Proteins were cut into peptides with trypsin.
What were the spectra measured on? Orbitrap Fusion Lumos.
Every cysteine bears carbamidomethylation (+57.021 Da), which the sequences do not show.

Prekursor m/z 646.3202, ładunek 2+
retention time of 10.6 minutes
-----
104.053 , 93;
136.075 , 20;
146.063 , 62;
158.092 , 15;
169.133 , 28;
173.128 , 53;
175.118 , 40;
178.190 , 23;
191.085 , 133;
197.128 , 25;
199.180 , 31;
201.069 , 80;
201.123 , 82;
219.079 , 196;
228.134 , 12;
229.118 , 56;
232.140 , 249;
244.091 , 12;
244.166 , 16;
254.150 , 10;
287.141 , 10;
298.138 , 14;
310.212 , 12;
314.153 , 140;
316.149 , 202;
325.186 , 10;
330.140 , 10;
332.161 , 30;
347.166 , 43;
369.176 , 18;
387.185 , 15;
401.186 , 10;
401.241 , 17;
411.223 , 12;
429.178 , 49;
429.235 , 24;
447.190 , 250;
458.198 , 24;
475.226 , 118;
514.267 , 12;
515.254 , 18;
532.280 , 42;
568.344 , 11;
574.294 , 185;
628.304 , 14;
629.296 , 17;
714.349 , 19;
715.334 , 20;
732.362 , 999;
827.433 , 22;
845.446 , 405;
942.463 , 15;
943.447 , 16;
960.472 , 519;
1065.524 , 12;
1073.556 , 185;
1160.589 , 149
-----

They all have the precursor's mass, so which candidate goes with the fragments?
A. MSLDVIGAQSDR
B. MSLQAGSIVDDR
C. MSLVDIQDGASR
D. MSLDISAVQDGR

Choice D, MSLDISAVQDGR.

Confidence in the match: 99%
Fragment annotation: 104.05 is imm M | 158.09 is y1-NH3 | 173.13 is int. SL-CO | 175.12 is y1 | 191.09 is a2 | 201.07 is b2-H2O | 201.12 is int. SL | 219.08 is b2 | 228.13 is int. VQ | 229.12 is int. LD | 232.14 is y2 | 244.09 is int. QD | 298.14 is int. SLD-H2O | 314.15 is b3-H2O | 316.15 is int. SLD | 330.14 is y3-NH3 | 332.16 is b3 | 347.17 is y3 | 387.19 is int. DISA | 429.18 is b4-H2O | 429.24 is int. SLDI | 447.19 is b4 | 458.20 is y4-NH3 | 475.23 is y4 | 574.29 is y5 | 628.30 is y6-NH3 | 629.30 is b6-H2O | 714.35 is y7-H2O | 715.33 is y7-NH3 | 732.36 is y7 | 827.43 is y8-H2O | 845.45 is y8 | 942.46 is y9-H2O | 943.45 is y9-NH3 | 960.47 is y9 | 1073.56 is y10 | 1160.59 is y11